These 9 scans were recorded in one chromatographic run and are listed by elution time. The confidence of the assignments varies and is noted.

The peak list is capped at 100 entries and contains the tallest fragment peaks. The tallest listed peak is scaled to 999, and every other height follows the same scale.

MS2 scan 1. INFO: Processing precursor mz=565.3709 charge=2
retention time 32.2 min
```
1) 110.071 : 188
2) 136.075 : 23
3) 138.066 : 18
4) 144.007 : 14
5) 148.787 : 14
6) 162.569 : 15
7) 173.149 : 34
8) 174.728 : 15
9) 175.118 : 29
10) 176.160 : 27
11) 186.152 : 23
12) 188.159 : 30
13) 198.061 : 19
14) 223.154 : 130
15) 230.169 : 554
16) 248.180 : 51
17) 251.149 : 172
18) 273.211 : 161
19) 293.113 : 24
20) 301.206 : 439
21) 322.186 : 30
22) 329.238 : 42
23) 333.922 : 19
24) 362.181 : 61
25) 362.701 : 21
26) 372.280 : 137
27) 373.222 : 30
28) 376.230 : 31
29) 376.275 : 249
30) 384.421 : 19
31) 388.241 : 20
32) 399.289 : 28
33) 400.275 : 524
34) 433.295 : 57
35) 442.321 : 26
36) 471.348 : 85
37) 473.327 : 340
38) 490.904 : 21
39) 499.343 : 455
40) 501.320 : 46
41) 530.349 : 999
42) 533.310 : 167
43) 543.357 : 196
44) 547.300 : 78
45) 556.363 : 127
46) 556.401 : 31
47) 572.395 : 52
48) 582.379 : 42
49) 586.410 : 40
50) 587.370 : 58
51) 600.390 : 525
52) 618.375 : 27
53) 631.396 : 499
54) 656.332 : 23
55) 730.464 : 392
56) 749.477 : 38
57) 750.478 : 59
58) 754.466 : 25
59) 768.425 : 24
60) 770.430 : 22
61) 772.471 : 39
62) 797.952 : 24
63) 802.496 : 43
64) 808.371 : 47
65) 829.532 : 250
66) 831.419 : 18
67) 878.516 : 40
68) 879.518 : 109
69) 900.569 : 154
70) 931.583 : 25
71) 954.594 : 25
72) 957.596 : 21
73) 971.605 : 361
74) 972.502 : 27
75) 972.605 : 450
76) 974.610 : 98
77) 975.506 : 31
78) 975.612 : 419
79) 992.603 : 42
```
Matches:
* (tmt)-AVVTPGK(tmt) (0.99)
What each peak is: 230.169 is tag ion | 273.211 is a(1) | 301.206 is b(1) | 372.280 is a(2) | 376.275 is y(1) | 400.275 is b(2) | 433.295 is y(2) | 471.348 is a(3) | 499.343 is b(3) | 530.349 is y(3) | 556.363 is parent-18^2 | 572.395 is a(4) | 582.379 is b(4)-18 | 600.390 is b(4) | 631.396 is y(4) | 730.464 is y(5) | 754.466 is b(6) | 829.532 is y(6)

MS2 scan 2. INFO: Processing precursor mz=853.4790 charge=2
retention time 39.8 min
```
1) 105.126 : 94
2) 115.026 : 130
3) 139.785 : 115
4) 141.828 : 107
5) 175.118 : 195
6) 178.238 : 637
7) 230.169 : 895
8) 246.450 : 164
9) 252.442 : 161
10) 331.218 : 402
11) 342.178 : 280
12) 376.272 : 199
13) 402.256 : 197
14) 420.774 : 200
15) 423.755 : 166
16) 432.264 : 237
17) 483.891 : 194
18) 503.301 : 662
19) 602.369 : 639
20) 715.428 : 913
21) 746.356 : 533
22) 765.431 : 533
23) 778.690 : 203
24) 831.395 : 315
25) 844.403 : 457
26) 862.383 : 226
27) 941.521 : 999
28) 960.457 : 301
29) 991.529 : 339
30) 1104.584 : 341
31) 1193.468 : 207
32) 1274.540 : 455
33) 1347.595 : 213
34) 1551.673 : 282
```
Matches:
* (tmt)-TATVYPEPQNK(tmt) (0.99)
What each peak is: 230.169 is tag ion | 331.218 is b(1) | 376.272 is y(1) | 402.256 is b(2) | 503.301 is b(3) | 602.369 is b(4) | 715.428 is y(4) | 765.431 is b(5) | 941.521 is y(6) | 991.529 is b(7) | 1104.584 is y(7)

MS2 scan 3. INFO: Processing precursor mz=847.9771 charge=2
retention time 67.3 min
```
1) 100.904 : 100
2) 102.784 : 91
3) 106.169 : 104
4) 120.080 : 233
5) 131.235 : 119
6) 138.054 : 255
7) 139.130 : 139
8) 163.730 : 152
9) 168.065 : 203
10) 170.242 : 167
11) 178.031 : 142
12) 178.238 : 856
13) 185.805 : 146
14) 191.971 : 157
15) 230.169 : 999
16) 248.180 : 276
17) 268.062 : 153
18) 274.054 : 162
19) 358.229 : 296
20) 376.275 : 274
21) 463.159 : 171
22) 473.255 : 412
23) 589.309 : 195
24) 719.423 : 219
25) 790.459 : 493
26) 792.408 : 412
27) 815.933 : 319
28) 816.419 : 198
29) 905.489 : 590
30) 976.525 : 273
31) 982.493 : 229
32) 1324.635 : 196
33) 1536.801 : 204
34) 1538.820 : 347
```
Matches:
* (tmt)-QDTFALASQQK(tmt) (0.99)
What each peak is: 120.080 is F immonium | 230.169 is tag ion | 358.229 is b(1) | 376.275 is y(1) | 473.255 is b(2) | 719.423 is y(4) | 790.459 is y(5) | 792.408 is b(5) | 905.489 is b(6) | 976.525 is b(7)

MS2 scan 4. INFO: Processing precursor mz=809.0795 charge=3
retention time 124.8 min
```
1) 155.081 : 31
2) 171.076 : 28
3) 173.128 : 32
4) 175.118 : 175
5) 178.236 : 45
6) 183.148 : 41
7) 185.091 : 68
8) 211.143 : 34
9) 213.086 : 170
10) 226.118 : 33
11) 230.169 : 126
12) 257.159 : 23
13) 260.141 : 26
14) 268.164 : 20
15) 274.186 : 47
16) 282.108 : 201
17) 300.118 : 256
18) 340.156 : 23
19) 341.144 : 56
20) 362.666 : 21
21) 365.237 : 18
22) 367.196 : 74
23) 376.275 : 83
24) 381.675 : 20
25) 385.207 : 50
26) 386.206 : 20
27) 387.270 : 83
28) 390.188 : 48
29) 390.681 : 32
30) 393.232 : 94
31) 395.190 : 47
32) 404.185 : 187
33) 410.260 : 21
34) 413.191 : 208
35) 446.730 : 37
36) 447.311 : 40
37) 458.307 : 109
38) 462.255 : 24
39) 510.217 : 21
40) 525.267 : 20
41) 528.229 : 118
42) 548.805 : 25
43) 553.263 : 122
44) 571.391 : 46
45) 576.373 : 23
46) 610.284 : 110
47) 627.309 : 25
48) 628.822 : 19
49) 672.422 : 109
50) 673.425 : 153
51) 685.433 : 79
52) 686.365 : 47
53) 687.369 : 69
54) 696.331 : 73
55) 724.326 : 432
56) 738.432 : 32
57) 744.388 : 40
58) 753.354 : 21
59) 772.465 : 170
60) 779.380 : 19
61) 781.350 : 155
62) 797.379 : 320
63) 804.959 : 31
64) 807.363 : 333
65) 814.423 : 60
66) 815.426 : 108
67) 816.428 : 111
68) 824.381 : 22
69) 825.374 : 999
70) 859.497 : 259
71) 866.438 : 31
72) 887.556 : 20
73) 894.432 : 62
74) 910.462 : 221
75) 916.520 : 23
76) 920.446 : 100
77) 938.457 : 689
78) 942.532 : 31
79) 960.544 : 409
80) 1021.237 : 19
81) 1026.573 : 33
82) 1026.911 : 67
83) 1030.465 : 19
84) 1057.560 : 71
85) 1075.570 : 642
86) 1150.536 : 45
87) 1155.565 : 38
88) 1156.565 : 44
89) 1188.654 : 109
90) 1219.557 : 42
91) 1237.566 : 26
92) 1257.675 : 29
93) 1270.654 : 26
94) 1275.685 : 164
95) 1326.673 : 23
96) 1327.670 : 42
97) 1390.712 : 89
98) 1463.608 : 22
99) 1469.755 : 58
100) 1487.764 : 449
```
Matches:
* (tmt)-YC(cam)GNTIPDSIDTSSNIALVR (0.99)
What each peak is: 175.118 is y(1) | 183.148 is int IP-28 | 185.091 is int PD-28 | 211.143 is int IP | 213.086 is int PD | 230.169 is tag ion | 257.159 is y(2)-17 | 274.186 is y(2) | 282.108 is int PDS-18 | 300.118 is int PDS | 365.237 is a(1) | 387.270 is y(3) | 393.232 is b(1) | 458.307 is y(4) | 525.267 is a(2) | 528.229 is int PDSID | 553.263 is b(2) | 571.391 is y(5) | 610.284 is b(3) | 685.433 is y(6) | 696.331 is a(4) | 724.326 is b(4) | 744.388 is y(14)^2 | 772.465 is y(7) | 797.379 is a(5) | 807.363 is b(5)-18 | 825.374 is b(5) | 859.497 is y(8) | 910.462 is a(6) | 920.446 is b(6)-18 | 938.457 is b(6) | 942.532 is y(9)-18 | 960.544 is y(9) | 1057.560 is y(10)-18 | 1075.570 is y(10) | 1150.536 is b(8) | 1188.654 is y(11) | 1219.557 is b(9)-18 | 1237.566 is b(9) | 1257.675 is y(12)-18 | 1275.685 is y(12) | 1390.712 is y(13) | 1469.755 is y(14)-18 | 1487.764 is y(14)

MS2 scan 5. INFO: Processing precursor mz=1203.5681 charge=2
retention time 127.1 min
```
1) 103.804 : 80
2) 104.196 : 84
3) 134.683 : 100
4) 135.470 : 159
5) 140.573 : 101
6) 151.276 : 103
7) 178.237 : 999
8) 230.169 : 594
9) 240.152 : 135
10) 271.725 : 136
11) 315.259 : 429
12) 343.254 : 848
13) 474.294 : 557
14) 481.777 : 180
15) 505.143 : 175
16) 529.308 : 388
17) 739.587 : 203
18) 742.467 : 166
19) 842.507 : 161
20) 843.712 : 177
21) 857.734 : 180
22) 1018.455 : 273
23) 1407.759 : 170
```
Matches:
* (tmt)-LMPGLGC(cam)TDVDEC(cam)AEPGLSR (0.60)
* other (0.40)
What each peak is: 230.169 is tag ion | 315.259 is a(1) | 343.254 is b(1) | 474.294 is b(2) | 529.308 is y(5) | 1018.455 is y(9)

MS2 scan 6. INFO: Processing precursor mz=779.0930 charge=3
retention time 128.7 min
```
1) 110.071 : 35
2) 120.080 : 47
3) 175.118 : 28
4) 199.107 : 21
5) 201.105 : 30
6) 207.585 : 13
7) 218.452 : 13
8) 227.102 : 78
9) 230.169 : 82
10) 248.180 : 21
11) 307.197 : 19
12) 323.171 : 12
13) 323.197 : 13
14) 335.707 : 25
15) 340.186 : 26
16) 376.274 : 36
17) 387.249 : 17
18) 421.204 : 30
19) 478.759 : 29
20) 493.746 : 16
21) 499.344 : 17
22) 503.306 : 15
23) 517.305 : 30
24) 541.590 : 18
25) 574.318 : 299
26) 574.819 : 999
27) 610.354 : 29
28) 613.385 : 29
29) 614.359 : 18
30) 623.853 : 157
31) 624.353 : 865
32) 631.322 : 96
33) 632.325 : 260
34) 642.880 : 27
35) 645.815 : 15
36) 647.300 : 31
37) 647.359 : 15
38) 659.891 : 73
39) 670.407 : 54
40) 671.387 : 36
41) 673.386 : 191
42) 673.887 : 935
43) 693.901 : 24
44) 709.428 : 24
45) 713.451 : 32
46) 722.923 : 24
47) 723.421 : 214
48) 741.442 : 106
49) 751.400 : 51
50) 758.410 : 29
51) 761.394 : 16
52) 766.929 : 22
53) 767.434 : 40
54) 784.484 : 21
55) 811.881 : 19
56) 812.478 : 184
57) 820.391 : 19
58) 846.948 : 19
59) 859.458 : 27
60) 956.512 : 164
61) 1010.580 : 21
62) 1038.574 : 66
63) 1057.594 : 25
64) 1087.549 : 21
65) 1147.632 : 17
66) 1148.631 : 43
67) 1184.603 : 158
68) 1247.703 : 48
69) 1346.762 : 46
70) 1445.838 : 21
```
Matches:
* (tmt)-GIVNGAAPELPMPTSGPVVGSR (0.99)
What each peak is: 175.118 is y(1) | 230.169 is tag ion | 478.759 is y(10)^2 | 499.344 is b(3) | 517.305 is y(5) | 613.385 is b(4) | 614.359 is y(6) | 670.407 is b(5) | 713.451 is a(6) | 741.442 is b(6) | 758.410 is y(8) | 784.484 is a(7) | 812.478 is b(7) | 859.458 is y(9) | 956.512 is y(10) | 1010.580 is a(9) | 1038.574 is b(9) | 1087.549 is y(11) | 1184.603 is y(12)

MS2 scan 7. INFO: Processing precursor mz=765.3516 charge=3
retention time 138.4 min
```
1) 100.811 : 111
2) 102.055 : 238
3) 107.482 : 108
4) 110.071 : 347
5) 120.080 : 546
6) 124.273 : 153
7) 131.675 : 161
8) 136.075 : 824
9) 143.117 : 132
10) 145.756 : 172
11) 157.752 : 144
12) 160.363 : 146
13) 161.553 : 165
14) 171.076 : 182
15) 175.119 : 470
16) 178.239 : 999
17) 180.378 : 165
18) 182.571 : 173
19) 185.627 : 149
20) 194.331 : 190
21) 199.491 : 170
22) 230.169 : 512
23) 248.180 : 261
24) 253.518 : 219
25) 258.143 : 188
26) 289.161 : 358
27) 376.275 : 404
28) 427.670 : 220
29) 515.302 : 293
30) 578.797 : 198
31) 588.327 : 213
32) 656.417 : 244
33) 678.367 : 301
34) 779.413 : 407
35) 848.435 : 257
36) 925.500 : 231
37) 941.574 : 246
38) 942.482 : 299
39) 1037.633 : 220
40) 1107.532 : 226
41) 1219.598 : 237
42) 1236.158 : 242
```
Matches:
* (tmt)-DLGYTYLNM(ox)DDC(cam)WIGGR (0.90)
What each peak is: 136.075 is Y immonium | 175.119 is y(1) | 230.169 is tag ion | 289.161 is y(3) | 515.302 is b(3) | 588.327 is y(5) | 678.367 is b(4) | 779.413 is b(5) | 942.482 is b(6)

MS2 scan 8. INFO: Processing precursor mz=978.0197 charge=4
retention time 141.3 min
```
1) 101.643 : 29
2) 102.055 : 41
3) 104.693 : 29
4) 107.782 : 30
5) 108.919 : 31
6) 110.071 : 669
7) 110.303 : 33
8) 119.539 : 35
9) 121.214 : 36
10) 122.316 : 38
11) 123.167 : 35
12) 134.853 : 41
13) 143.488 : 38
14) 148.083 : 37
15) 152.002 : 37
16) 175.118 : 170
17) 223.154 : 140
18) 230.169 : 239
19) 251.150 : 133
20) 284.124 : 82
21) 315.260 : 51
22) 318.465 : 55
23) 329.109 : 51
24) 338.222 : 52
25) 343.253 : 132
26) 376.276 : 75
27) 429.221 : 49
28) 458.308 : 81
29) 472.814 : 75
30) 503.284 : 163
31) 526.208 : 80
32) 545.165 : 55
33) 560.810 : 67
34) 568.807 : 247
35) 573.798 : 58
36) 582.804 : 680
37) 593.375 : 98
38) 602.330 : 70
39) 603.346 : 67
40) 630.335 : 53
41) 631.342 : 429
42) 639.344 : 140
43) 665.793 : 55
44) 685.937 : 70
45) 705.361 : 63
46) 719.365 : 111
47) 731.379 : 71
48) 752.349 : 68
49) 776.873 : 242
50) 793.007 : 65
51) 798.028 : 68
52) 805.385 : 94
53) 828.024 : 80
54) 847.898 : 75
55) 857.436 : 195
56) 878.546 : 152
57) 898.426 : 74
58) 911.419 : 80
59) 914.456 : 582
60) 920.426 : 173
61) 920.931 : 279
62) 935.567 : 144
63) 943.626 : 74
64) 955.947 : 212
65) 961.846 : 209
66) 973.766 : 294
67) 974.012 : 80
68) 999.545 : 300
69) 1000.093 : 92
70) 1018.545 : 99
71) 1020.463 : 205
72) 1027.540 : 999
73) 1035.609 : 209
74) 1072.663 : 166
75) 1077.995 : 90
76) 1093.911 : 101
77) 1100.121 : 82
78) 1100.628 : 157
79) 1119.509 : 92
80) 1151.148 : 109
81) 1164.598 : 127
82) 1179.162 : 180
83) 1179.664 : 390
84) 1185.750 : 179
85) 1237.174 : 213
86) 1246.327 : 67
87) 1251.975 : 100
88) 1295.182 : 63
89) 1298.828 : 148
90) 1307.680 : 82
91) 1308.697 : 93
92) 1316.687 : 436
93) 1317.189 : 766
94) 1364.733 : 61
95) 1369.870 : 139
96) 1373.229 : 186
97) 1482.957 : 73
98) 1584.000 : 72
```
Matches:
* (tmt)-LC(cam)QPEGIHIC(cam)DGTEAENTATLALLEK(tmt)QGLIR (0.99)
What each peak is: 102.055 is E immonium | 110.071 is H immonium | 175.118 is y(1) | 223.154 is int IH-28 | 230.169 is tag ion | 251.150 is int IH | 284.124 is int PEG | 315.260 is a(1) | 343.253 is b(1) | 458.308 is y(4) | 503.284 is b(2) | 526.208 is int HIC(cam)D | 573.798 is b(8)-18^2 | 582.804 is b(8)^2 | 593.375 is y(8)^2 | 603.346 is a(3) | 630.335 is b(9)-18^2 | 631.342 is b(3) | 639.344 is b(9)^2 | 719.365 is b(10)^2 | 776.873 is b(11)^2 | 805.385 is b(12)^2 | 828.024 is y(13)^2 | 857.436 is b(5) | 878.546 is y(14)^2 | 911.419 is b(14)-18^2 | 914.456 is b(6) | 920.426 is b(14)^2 | 920.931 is b(14)^2 iso1 | 935.567 is y(15)^2 | 943.626 is y(6) | 955.947 is b(15)^2 | 973.766 is parent-17^4 | 974.012 is parent-17^4 iso1 | 999.545 is a(7) | 1000.093 is y(16)^2 | 1020.463 is b(16)^2 | 1027.540 is b(7) | 1035.609 is y(17)^2 | 1072.663 is y(7) | 1100.121 is y(18)^2 | 1100.628 is y(18)^2 iso1 | 1119.509 is b(18)-17^2 | 1164.598 is b(8) | 1179.162 is y(20)^2 | 1179.664 is y(20)^2 iso1 | 1185.750 is y(8) | 1298.828 is y(9) | 1307.680 is y(22)-18^2 | 1316.687 is y(22)^2 | 1317.189 is y(22)^2 iso1 | 1364.733 is y(23)-17^2 | 1369.870 is y(10) | 1373.229 is y(23)^2 | 1482.957 is y(11) | 1584.000 is y(12)

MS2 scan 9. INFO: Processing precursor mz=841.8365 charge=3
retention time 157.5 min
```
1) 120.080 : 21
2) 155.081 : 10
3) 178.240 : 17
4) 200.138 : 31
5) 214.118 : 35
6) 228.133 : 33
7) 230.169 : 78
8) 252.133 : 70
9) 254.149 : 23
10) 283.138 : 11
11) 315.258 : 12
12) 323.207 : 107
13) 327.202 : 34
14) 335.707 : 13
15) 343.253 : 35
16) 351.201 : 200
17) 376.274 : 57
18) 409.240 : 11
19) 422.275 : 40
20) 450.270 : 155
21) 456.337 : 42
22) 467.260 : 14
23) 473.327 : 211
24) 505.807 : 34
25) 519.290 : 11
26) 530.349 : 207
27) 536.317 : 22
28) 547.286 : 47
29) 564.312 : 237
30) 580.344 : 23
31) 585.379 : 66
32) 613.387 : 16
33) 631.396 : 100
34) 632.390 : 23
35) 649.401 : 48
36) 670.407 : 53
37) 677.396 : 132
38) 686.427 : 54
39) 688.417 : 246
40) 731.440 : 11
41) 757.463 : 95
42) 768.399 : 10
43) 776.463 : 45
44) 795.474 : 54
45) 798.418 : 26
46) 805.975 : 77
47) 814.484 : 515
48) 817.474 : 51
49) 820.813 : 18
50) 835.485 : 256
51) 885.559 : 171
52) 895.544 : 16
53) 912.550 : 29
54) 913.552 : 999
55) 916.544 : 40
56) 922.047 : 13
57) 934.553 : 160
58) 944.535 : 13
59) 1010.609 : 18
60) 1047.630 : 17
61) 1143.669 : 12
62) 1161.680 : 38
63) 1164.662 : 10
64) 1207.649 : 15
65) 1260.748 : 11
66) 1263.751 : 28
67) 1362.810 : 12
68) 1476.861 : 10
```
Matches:
* (tmt)-LLETAGVPPGVVNIVFGTGPK(tmt) (0.99)
What each peak is: 120.080 is F immonium | 155.081 is int PG | 200.138 is int NI-28 | 214.118 is int VN | 228.133 is int NI | 230.169 is tag ion | 252.133 is int PPG | 254.149 is int GVP | 315.258 is a(1) | 327.202 is int VNI | 335.707 is y(5)-18^2 | 343.253 is b(1) | 351.201 is int GVPP | 376.274 is y(1) | 409.240 is y(6)-18^2 | 450.270 is int PPGVV | 456.337 is b(2) | 467.260 is int PGVVN | 473.327 is y(2) | 530.349 is y(3) | 564.312 is int PPGVVN | 580.344 is int PGVVNI | 585.379 is b(3) | 613.387 is y(4)-18 | 631.396 is y(4) | 670.407 is y(5)-18 | 686.427 is b(4) | 688.417 is y(5) | 757.463 is b(5) | 805.975 is y(14)^2 | 814.484 is b(6) | 817.474 is y(6)-18 | 835.485 is y(6) | 885.559 is a(7) | 895.544 is b(7)-18 | 913.552 is b(7) | 916.544 is y(7)-18 | 934.553 is y(7) | 1010.609 is b(8) | 1047.630 is y(8) | 1143.669 is y(9)-18 | 1161.680 is y(9) | 1260.748 is y(10) | 1263.751 is b(11) | 1362.810 is b(12) | 1476.861 is b(13)

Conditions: This one is from Felis catus. Recorded for this sample: material: kidney cortex. The peptides come from proteins digested with trypsin. Measured on Orbitrap Fusion Lumos.